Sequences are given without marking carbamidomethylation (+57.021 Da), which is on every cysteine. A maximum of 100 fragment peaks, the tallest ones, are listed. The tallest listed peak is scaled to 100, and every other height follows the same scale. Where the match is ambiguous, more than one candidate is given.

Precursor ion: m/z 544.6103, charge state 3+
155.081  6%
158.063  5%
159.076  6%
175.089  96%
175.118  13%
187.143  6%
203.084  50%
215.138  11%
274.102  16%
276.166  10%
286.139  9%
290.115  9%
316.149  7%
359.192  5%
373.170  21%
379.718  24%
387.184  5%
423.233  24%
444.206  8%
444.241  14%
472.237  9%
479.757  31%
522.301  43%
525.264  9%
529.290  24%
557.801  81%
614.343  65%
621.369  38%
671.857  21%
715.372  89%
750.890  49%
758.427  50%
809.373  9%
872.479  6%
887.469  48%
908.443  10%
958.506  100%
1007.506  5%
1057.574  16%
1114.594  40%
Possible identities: {"MASDLGVAEHVVFTR": "99%"}
Calculated monoisotopic mass: 1630.8137 Da; Measured neutral mass: 1630.809 Da; Order taken from the database: none
Annotated peaks: 175.118 is y1; 276.166 is y2; 423.233 is y3; 522.301 is y4; 621.369 is y5; 758.427 is y6; 379.718 is y6++; 887.469 is y7; 444.241 is y7++; 958.506 is y8; 479.757 is y8++; 1057.574 is y9; 529.290 is y9++; 1114.594 is y10; 557.801 is y10++; 614.343 is y11++; 671.857 is y12++; 715.372 is y13++; 750.890 is y14++; 203.084 is b2; 290.115 is b3; 175.089 is a2; 159.076 is internal AS; 274.102 is internal ASD; 286.139 is internal DLG; 316.149 is internal SDL; 373.170 is internal SDLG; 387.184 is internal ASDL

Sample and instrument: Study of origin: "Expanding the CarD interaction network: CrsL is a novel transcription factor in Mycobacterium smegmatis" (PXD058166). The biological source of the sample is Mycolicibacterium smegmatis. Sample conditions: material: cells; genotype: ApeB-FLAG; treatment: anhydrotetracycline induction; dose: 10 ng/mL anhydrotetracycline; time: stationary phase (24 h); medium: Middlebrook 7H9 with 0.2% glycerol and 0.05% Tween 80; extract: anti-FLAG immunoprecipitation eluate. Peptides were generated by digestion with trypsin. Instrument = Orbitrap Fusion Lumos; fragmentation = HCD.